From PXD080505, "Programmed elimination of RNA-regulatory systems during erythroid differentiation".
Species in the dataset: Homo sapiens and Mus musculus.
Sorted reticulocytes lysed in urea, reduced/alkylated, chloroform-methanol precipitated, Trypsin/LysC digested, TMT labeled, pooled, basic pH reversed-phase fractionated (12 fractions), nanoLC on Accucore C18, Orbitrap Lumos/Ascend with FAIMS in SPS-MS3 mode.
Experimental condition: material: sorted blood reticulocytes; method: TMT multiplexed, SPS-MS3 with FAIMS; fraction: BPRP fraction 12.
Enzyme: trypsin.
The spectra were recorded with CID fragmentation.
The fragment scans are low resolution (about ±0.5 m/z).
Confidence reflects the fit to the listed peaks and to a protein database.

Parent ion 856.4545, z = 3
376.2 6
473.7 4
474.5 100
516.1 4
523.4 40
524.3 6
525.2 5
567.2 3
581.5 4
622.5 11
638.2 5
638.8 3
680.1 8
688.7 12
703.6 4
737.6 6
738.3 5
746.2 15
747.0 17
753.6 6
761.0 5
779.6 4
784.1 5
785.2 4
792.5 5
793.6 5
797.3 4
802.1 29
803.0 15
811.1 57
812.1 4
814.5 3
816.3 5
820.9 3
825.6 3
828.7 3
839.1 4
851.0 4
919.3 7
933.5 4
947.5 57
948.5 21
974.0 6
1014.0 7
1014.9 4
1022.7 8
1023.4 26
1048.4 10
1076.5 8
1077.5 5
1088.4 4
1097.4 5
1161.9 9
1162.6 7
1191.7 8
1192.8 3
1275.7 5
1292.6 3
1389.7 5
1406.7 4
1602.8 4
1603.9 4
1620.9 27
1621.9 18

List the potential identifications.
EK(+229.16)FEGVELNTDEPPMVFK(+229.16)
ID confidence: 0.98
Next best: n/a

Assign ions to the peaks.
y1 at 376.2, y2 at 523.4, y3 at 622.5, y4 at 753.6, y6 at 947.5, y6++ at 474.5, y7 at 1076.5, y8 at 1191.7, y9 at 1292.6, y10 at 1406.7, b7 at 1048.4, b8 at 1161.9, b8++ at 581.5, b9 at 1275.7, b10++ at 688.7, b12 at 1620.9, b12++ at 811.1, b16++ at 1023.4, b10-H2O++ at 680.1, b12-H2O at 1602.8, b12-H2O++ at 802.1, a5 at 792.5, b11++ or b4-NH3 at 746.2, y2 isotope at 524.3, y6 isotope at 948.5, y7 isotope at 1077.5, y8 isotope at 1192.8, b12 isotope at 1621.9

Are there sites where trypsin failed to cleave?
It contains 1, located after K2.

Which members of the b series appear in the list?
b7, b8, b9, b10, b12 and b16.